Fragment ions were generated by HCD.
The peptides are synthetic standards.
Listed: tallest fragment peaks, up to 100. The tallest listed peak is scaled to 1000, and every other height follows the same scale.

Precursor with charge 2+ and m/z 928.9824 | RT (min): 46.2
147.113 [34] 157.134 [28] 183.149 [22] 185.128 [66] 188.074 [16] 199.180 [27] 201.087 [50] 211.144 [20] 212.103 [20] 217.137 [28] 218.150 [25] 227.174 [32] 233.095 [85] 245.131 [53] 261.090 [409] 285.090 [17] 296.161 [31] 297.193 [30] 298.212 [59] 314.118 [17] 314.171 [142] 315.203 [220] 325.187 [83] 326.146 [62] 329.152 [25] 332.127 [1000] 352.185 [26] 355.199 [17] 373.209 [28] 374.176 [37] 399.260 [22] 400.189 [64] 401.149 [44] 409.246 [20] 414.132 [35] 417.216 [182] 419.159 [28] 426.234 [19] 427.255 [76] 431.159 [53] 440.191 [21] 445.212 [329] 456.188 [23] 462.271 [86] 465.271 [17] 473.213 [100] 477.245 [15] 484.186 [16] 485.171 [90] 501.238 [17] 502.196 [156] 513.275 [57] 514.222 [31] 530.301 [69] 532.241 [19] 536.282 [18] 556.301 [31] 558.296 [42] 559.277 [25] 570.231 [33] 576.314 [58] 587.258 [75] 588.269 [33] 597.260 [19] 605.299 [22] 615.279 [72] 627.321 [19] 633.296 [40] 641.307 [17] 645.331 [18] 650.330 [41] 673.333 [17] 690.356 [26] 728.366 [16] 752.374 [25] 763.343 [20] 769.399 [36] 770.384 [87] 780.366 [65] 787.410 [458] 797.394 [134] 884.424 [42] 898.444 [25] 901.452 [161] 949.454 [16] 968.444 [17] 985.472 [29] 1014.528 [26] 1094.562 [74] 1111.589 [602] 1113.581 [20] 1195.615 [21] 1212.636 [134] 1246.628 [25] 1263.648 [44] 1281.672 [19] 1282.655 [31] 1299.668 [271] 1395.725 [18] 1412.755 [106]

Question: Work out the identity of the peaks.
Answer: y1 +K 147.113; y2 +A 218.150; y3 +P 315.203; y4 +F 462.271; y5 +N 576.314; y6 +N 690.356; y7 +P 787.410; y8 +N 901.452; y9 +I 1014.528; y10 +P 1111.589; y10^2 556.301; y11 +T 1212.636; y12 +S 1299.668; y13 +L 1412.755; b2 +ME 261.090; b3 +A 332.127; b4 +L 445.212; b5 +L 558.296; b6 +S 645.331; y3-18 297.193; y6-17 673.333; y7-17 770.384; y8-17 884.424; y10-17 1094.562; y11-17 1195.615; y13-17 1395.725; b3-18 314.118; b6-18 627.321; b7-18 728.366; b12-18 1263.648; a2 233.095; a4 417.216; a5 530.301; internal-AL-28 157.134; internal-PI-28 183.149; internal-AL 185.128; internal-LL-28 199.180; internal-EA 201.087; internal-PI 211.144; internal-NP 212.103; internal-LL 227.174; internal-EAL-18 296.161; internal-ALL 298.212; internal-EAL 314.171; internal-PIN 325.187; internal-NPN 326.146; internal-TPIN 426.234; internal-EALL 427.255; internal-NPNN 440.191; internal-PNNF 473.213; internal-PINPN 536.282; internal-PNNFPA 641.307; internal-PINPNN 650.330

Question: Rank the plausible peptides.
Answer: MEALLSTPINPNNFPAK [0.99]

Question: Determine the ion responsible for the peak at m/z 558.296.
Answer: m/z: 558.296 | Ion: b5 | Description: the first 5 residues (MEALL), charge 1+

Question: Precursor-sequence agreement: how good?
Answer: Against the calculated m/z of 928.9824, the error is 0.0 ppm.

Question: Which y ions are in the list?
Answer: y1, y2, y3, y4, y5, y6, y7, y8, y9, y10, y11, y12 and y13.

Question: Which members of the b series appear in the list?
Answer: b2, b3, b4, b5 and b6.